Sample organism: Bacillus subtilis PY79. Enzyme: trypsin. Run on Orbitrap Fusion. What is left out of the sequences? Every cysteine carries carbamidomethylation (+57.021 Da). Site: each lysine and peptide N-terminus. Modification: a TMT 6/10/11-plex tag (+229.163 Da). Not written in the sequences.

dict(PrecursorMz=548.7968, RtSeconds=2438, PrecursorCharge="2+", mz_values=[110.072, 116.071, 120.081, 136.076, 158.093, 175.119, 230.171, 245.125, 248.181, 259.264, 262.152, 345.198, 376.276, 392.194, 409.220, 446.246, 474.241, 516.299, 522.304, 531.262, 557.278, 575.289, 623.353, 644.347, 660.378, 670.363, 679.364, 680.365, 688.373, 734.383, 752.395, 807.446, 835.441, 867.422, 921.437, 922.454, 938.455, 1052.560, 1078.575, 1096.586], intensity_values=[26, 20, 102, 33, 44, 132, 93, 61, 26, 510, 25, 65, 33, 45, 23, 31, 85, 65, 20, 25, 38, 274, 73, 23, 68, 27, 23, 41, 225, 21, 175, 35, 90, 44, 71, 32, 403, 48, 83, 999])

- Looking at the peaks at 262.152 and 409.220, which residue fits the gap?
  The spacing of 147.068 matches phenylalanine (F), whose residue mass is 147.068.

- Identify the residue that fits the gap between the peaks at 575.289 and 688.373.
  The distance between the peaks is 113.084, which fits the residue mass of leucine or isoleucine (L/I), 113.084.

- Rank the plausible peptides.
  DETIFSR (prob. 0.99)

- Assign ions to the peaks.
  120.081,Imm-F
158.093,y1-NH3
175.119,y1
230.171,intact tag
245.125,y2-NH3
262.152,y2
345.198,b1
392.194,y3-NH3
409.220,y3
446.246,a2
474.241,b2
522.304,y4
557.278,b3-H2O
575.289,b3
623.353,y5
660.378,a4
670.363,b4-H2O
688.373,b4
734.383,y6-H2O
752.395,y6
807.446,a5
835.441,b5
1096.586,precursor

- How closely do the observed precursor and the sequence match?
  From the calculated m/z, 548.7954, an error of +2.5 ppm follows.

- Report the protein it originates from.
  Spore germination lipase LipC (lipC, P42969), residues 96 to 102.

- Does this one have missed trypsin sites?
  It has none.

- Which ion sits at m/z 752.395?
  The signal at m/z 752.395 is annotated y6: the last 6 residues (ETIFSR), charge 1+.